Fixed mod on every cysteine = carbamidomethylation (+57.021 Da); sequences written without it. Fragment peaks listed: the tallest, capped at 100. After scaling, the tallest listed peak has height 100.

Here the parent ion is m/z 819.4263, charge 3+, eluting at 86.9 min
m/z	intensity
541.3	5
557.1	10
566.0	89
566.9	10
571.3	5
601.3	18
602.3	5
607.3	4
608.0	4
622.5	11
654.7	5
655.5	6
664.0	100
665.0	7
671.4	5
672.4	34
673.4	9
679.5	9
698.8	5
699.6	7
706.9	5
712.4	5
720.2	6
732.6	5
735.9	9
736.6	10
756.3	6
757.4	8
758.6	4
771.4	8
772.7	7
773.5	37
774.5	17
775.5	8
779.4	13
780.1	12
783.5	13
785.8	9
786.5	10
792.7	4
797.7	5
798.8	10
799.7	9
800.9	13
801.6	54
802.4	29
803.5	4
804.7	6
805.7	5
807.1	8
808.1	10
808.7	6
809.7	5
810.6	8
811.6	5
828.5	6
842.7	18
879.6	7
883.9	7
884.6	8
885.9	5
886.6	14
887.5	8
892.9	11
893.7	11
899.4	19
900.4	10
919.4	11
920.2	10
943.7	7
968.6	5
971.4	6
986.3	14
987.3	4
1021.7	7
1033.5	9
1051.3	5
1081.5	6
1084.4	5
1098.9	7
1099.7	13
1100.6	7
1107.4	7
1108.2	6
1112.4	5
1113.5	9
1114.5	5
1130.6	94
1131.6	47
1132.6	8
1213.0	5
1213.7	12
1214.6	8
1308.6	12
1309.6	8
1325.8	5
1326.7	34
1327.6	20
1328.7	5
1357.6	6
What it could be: {"IELSGAQEASINLPFITADANGPK": 0.99}
Mods: none
Mass error: -1.0 ppm
Matched intensity: 57%
Cleavages seen: 14 of 23
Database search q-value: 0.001
Source protein: Chaperone protein DnaK (dnaK, P0C922)
Position in protein: 266-289
Measured neutral mass: 2455.257 Da
Ion assignments: 601.3 is y6, 672.4 is y7, 773.5 is y8, 886.6 is y9, 1033.5 is y10, 1130.6 is y11, 566.0 is y11(2+), 622.5 is y12(2+), 679.5 is y13(2+), 735.9 is y14(2+), 779.4 is y15(2+), 879.6 is y17(2+), 943.7 is y18(2+), 571.3 is b6, 828.5 is b8, 899.4 is b9, 1099.7 is b11, 1213.7 is b12, 607.3 is b12(2+), 1326.7 is b13, 664.0 is b13(2+), 712.4 is b14(2+), 842.7 is b16(2+), 986.3 is b19(2+), 602.3 is y6 13C, 673.4 is y7 13C, 774.5 is y8 13C, 887.5 is y9 13C, 900.4 is b9 13C, 1100.6 is b11 13C, 1131.6 is y11 13C, 1214.6 is b12 13C, 1327.6 is b13 13C

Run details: organism=Borreliella burgdorferi. Sample conditions: run type: fraction series; strain: B31-5A4; material: cell lysate; medium: BSK-II medium; extract: glycerol gradient 10-40% fraction; fraction: fraction 5. Peptides were produced with trypsin as the protease. MS instrument: LTQ Orbitrap Velos | fragmentation: CID. The fragment scans are low resolution (about ±0.5 m/z).